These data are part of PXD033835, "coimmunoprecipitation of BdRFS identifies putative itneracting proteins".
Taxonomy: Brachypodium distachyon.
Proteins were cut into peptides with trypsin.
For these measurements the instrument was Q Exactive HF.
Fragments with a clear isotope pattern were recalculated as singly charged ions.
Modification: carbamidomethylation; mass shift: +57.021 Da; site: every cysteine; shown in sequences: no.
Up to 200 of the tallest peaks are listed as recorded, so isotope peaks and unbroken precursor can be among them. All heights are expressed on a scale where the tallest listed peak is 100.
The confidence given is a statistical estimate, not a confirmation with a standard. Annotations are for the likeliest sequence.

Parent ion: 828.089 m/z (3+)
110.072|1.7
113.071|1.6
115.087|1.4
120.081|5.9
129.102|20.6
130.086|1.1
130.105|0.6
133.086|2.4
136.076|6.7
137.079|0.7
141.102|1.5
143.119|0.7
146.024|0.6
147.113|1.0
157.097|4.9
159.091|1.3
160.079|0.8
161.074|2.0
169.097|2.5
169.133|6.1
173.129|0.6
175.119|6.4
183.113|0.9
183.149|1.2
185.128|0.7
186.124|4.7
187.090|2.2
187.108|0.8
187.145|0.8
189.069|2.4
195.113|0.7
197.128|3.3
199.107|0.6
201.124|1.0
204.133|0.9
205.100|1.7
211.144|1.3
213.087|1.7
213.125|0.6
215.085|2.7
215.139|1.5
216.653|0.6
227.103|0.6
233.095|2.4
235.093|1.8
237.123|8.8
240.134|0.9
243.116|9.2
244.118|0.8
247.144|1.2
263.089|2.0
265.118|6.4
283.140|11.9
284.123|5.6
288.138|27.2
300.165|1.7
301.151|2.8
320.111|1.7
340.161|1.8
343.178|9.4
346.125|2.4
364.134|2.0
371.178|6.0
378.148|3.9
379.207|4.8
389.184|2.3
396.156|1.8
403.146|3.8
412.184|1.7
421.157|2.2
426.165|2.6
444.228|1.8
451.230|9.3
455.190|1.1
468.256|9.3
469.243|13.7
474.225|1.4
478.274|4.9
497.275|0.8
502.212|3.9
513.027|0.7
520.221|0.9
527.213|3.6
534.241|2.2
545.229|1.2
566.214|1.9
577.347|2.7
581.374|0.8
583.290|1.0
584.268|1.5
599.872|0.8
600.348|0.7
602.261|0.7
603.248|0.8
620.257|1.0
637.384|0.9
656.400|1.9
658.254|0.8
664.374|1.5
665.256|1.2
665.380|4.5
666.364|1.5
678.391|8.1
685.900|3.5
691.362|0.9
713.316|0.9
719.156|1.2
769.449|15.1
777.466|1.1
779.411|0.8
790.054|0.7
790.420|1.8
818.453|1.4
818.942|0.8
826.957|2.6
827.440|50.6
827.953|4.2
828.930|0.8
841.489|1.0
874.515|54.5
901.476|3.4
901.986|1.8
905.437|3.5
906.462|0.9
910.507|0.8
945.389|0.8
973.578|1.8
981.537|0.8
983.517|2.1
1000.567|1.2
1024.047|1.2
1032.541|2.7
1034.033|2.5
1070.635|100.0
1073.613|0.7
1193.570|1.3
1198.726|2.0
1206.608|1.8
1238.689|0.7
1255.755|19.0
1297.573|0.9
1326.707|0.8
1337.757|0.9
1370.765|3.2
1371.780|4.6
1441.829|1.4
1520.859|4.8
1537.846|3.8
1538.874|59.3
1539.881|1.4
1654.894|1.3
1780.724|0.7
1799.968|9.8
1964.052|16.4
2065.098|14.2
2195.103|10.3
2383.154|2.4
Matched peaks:
175.12: y1 +R
379.21: y3 +GF
478.27: y4 +V
577.35: y5 +V
678.39: y6 +T
777.47: y7 +V
874.52: y8 +P
973.58: y9 +V
1070.64: y10 +P
1198.73: y11 +K
599.87: y11 2+
1255.76: y12 +G
769.45: y15 2+ +PAN
1799.97: y17 +FD
1032.54: y19 2+ +TY
2195.10: y20 +M
2383.15: y22 +GM
157.10: b2 +VG
288.14: b3 +M
520.22: b5 +MT
945.39: b8 +YFD
1520.86: y15-NH3
818.45: y16-NH3 2+
1024.05: y19-NH3 2+
502.21: b5-H2O
129.10: a2
141.10: int. PA-CO
161.07: int. GM-CO
169.10: int. PA
169.13: int. PV-CO
173.13: int. VT-CO
183.11: int. VT-H2O
186.12: int. GK
189.07: int. GM
197.13: int. PV
201.12: int. VT
205.10: int. MT-CO
213.09: int. DP
215.09: int. MT-H2O
233.10: int. MT
235.09: int. MM-CO
237.12: int. TY-CO
263.09: int. MM
265.12: int. TY
283.14: int. PAN
284.12: int. DPA
300.17: int. NGK
320.11: int. GMM
340.16: int. PANG
346.13: int. MMT-H2O
364.13: int. MMT
378.15: int. MTY-H2O
396.16: int. MTY
412.18: int. TYF
421.16: int. GMMT
426.17: int. YFD
468.26: int. PANGK
527.21: int. TYFD
120.08: immonium F
136.08: immonium Y
130.11: a2 M+1
137.08: immonium Y M+1
Suggested sequence: VGMMTYFDPANGKPVPVTVVGFR
Estimated probability: 99%
Next best: none
Modified residues: none
Elemental formula: C114H176N28O30S2
Calculated mass: 2481.2549 Da
Cleavages seen: 18 of 22
Organism: Brachypodium distachyon
Neutral mass: 2481.245 Da
Residues the ladder does not order: F7-D8, P9-N11, G21-F22